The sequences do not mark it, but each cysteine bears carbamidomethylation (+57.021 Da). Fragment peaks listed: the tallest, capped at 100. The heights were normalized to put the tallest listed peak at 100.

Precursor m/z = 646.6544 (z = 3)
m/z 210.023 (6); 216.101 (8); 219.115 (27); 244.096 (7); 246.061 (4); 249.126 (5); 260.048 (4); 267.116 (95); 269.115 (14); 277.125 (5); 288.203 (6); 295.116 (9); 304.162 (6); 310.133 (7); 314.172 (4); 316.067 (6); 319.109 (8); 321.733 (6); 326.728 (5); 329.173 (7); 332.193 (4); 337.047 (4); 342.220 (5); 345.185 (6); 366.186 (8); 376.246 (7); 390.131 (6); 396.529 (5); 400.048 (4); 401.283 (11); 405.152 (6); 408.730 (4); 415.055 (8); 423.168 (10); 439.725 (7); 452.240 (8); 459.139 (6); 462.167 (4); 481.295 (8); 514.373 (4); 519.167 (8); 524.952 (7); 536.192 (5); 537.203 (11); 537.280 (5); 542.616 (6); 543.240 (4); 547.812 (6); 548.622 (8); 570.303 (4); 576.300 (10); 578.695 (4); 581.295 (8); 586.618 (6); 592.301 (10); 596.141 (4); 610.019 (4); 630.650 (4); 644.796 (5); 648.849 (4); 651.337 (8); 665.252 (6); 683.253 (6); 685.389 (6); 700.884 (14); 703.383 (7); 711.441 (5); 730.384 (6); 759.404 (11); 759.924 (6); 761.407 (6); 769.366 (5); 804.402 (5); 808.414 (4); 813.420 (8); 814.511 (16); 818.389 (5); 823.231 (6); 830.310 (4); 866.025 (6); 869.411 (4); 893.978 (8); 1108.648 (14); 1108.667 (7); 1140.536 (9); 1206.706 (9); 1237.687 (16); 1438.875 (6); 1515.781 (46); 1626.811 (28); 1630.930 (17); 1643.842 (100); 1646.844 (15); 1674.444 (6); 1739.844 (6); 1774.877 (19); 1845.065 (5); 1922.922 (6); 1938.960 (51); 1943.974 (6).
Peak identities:
288.203	y2 +IR
401.283	y3 +L
514.373	y4 +I
321.733	y5 2+ +K
814.511	y7 +GD
481.295	y8 2+ +F
1108.648	y9 +F
1237.687	y10 +E
700.884	y11 2+ +Y
1515.781	y12 +D
1643.842	y13 +Q
548.622	y13 3+
1774.877	y14 +M
592.301	y14 3+
295.116	b2 +YM
423.168	b3 +Q
830.310	b6 +DYE
1626.811	y13-NH3
813.420	y13-H2O 2+
405.152	b3-H2O
683.253	b5-H2O
267.116	a2
Likeliest peptide: YMQDYEFFGDKILIR (confident)
PTMs: none; Formula: C91H132N20O25S; Share of listed intensity explained: 44%; Bonds covered: 12 of 14; Protein match: Small ribosomal subunit protein uS15m (MRPS28, P21771)

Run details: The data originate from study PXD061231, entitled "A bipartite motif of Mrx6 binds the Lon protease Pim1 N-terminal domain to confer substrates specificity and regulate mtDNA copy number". Species sampled: Saccharomyces cerevisiae. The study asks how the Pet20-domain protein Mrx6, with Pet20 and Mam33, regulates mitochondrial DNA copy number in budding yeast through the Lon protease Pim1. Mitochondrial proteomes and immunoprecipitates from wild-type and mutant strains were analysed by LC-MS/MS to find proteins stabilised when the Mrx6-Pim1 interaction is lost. Conditions of this sample: material: mitochondria. Digestion protease: trypsin. Instrument | impact II. Processing: isotope clusters collapsed and converted to charge 1; other peaks left as measured.